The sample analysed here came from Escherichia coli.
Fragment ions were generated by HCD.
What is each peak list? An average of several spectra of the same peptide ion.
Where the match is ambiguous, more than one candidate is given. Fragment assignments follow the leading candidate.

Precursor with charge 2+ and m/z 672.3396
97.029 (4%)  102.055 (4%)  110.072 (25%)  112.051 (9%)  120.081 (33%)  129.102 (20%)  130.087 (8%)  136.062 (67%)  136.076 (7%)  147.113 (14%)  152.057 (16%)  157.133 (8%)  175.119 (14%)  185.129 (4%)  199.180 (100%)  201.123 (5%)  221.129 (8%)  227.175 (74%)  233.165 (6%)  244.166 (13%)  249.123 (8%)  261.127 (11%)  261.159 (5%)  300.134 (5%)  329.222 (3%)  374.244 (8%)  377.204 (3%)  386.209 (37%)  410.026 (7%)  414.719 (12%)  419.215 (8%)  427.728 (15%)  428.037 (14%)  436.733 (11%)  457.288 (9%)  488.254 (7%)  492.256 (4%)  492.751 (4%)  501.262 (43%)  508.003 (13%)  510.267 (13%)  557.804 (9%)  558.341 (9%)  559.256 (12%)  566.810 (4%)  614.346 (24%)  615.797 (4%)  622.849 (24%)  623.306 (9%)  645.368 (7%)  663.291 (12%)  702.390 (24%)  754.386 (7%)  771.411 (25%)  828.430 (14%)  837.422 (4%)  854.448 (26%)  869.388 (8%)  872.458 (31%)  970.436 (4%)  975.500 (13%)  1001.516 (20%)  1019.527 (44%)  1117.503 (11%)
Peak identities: 120.081: imm. F, 129.102: y1-H2O, 130.087: y1-NH3, 147.113: y1, 199.180: a2, 221.129: internal FT-CO, 227.175: b2, 233.165: internal IF-CO, 244.166: y2, 249.123: internal FT, 261.159: internal IF, 374.244: b3, 386.209: y8-H3PO4++, 436.733: y9-H3PO4++, 457.288: y4, 510.267: y10-H3PO4++, 558.341: y5, 559.256: y10++, 566.810: y11-H3PO4++, 615.797: y11++, 645.368: y6, 702.390: y7, 771.411: y8-H3PO4, 869.388: y8, 872.458: y9-H3PO4, 970.436: y9, 1019.527: y10-H3PO4, 1117.503: y10
Call: IIFTS[Phospho]GSTGRPK, probability 99%
Mods: phosphorylation on S5 | Monoisotopic mass: 1342.6646 Da | Share of listed intensity explained: 54% | Taxon: Escherichia coli | Stretches of unproven order: G9-R10